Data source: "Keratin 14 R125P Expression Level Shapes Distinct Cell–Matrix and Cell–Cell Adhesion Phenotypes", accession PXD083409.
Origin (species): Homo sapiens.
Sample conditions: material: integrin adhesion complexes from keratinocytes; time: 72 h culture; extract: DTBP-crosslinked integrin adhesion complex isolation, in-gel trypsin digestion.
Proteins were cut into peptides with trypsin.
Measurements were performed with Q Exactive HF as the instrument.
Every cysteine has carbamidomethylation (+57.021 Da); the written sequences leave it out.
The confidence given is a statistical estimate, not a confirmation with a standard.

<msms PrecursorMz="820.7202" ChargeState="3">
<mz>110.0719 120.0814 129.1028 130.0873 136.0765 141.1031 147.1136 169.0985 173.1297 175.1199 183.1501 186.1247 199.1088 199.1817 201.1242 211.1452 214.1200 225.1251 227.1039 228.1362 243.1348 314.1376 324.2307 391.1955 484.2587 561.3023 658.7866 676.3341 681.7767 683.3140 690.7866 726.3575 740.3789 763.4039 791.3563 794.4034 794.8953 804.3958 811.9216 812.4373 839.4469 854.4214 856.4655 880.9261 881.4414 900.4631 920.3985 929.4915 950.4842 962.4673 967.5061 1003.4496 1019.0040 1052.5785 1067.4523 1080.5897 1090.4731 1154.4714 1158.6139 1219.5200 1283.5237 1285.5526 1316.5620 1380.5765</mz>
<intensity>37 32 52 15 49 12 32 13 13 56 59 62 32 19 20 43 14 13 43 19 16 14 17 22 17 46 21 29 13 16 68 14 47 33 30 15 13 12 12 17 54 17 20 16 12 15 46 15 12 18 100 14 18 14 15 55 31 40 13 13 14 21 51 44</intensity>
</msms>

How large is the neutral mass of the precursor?
2459.139 Da, obtained as 3 × (m/z − 1.00728).

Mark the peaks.
175.1199 y1 +R, 391.1955 y3 +SE, 561.3023 y5 +GL, 676.3341 y6 +D, 791.3563 y7 +D, 920.3985 y8 +E, 1154.4714 y10 +SM(+15.99), 1283.5237 y11 +E, 1380.5765 y12 +P, 690.7866 y12^2, 740.3789 b6, 839.4469 b7 +V, 967.5061 b8 +Q, 484.2587 b8^2, 1080.5897 b9 +L, 1090.4731 y10-64, 1219.5200 y11-64, 1316.5620 y12-64, 658.7866 y12-64^2, 681.7767 y12-18^2, 950.4842 b8-17, 199.1817 a2, 173.1297 int. LS-28, 183.1501 int. LP-28, 199.1088 int. PE-28, 201.1242 int. LS, 211.1452 int. LP, 227.1039 int. PE, 228.1362 int. LN, 314.1376 int. PES, 110.0719 H immonium, 120.0814 F immonium

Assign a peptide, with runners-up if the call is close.
ILNHFDVQLPESM(+15.99)EDDGLSER
Match confidence: 0.99